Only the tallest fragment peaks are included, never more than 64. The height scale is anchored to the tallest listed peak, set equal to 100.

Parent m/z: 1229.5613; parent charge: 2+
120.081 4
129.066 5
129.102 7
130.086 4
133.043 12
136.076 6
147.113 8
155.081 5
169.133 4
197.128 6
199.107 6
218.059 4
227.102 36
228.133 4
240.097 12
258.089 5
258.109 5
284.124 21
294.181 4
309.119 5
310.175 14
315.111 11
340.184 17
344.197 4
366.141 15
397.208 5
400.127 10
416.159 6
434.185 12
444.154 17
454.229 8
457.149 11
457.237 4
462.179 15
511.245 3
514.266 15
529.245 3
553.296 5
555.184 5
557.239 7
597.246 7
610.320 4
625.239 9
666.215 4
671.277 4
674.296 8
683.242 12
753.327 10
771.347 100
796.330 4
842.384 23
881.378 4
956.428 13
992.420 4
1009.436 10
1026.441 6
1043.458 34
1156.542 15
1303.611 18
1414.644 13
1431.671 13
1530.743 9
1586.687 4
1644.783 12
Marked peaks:
mz,ion
120.081,F immonium
129.102,y1-H2O
130.086,y1-NH3
133.043,C(cam) immonium
136.076,Y immonium
147.113,y1
155.081,internal GP
199.107,internal PE-CO
218.059,internal C[Carbamidomethyl]G
227.102,internal PE
228.133,internal LN
240.097,b2-H2O
258.089,internal PC[Carbamidomethyl]
258.109,b2
284.124,internal GPE
310.175,y2
315.111,internal C[Carbamidomethyl]GP
340.184,internal PEL
397.208,internal GPEL
400.127,b3-H2O
444.154,internal C[Carbamidomethyl]GPE
454.229,internal PELN
457.149,b4-H2O
462.179,internal PC[Carbamidomethyl]GF
514.266,y4
553.296,internal PELNV
555.184,b5-NH3
625.239,internal PC[Carbamidomethyl]GFY
674.296,y5
683.242,b6-H2O
771.347,y6
796.330,b7-H2O
842.384,y7
956.428,y8
1009.436,b9-H2O
1026.441,y9-NH3
1043.458,y9
1156.542,y10
1303.611,y11
1414.644,y12-NH3
1431.671,y12
1530.743,y13
1644.783,y14
Best match: EQC[Carbamidomethyl]GPELNVQFLSNAPC[Carbamidomethyl]GFYK, probability 0.99
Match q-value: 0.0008
Measured neutral mass: 2457.108 Da
Stretches of unproven order: E1-Q2, C3-L7, G18-F19

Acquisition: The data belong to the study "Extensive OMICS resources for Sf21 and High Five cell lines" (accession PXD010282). The study's record names Spodoptera frugiperda and Trichoplusia ni. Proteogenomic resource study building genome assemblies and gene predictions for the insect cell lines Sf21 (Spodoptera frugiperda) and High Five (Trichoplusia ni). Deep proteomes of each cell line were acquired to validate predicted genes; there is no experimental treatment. Conditions of this sample: strain: Sf21; material: cells; extract: tryptic peptides, high pH reversed-phase prefractionated; method: MaxQuant Andromeda peak list, HCD FTMS. Digested with trypsin. Fragments with a clear isotope pattern were recalculated as singly charged ions.